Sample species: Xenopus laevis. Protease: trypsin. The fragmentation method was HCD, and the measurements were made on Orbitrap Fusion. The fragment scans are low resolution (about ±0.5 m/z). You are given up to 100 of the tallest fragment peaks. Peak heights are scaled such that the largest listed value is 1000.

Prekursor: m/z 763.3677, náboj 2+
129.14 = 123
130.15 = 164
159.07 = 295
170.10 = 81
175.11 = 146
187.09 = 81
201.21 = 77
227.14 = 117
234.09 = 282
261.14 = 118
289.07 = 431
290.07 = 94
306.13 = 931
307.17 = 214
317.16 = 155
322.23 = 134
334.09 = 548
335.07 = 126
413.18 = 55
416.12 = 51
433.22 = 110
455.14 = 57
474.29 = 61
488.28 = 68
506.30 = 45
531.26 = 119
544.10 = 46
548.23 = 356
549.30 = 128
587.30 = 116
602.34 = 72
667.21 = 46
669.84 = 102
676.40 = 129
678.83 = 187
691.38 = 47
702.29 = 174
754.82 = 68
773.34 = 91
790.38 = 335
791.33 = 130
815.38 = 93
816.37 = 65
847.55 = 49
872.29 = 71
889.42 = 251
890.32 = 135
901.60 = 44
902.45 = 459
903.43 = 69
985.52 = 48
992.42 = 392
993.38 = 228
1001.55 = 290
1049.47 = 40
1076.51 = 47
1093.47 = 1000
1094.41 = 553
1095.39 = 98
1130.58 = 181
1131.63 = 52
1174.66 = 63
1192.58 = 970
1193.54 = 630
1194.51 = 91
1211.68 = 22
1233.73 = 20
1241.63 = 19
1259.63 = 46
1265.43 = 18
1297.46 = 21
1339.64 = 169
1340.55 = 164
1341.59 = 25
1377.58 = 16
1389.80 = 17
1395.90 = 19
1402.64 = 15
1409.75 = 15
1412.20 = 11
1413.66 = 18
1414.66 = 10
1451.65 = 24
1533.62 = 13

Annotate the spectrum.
[(175.11, "y1+"), (322.23, "y2+"), (548.23, "y4+"), (676.40, "y5+"), (790.38, "y6+"), (889.42, "y7+"), (992.42, "y8+"), (1093.47, "y9+"), (1192.58, "y10+"), (1339.64, "y11+"), (334.09, "b2+"), (433.22, "b3+"), (531.26, "y4-NH3+"), (773.34, "y6-NH3+"), (1076.51, "y9-NH3+"), (1174.66, "y10-H2O+"), (416.12, "b3-NH3+"), (306.13, "a2+"), (506.30, "a4+"), (549.30, "y4+ iso1"), (791.33, "y6+ iso1"), (890.32, "y7+ iso1"), (993.38, "y8+ iso1"), (1094.41, "y9+ iso1"), (1193.54, "y10+ iso1"), (1340.55, "y11+ iso1")]

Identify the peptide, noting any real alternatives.
* WFVTCVNQPEFR 0.99

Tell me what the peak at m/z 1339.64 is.
m/z 1339.64, ion y11+, the last 11 residues (FVTCVNQPEFR), charge 1+.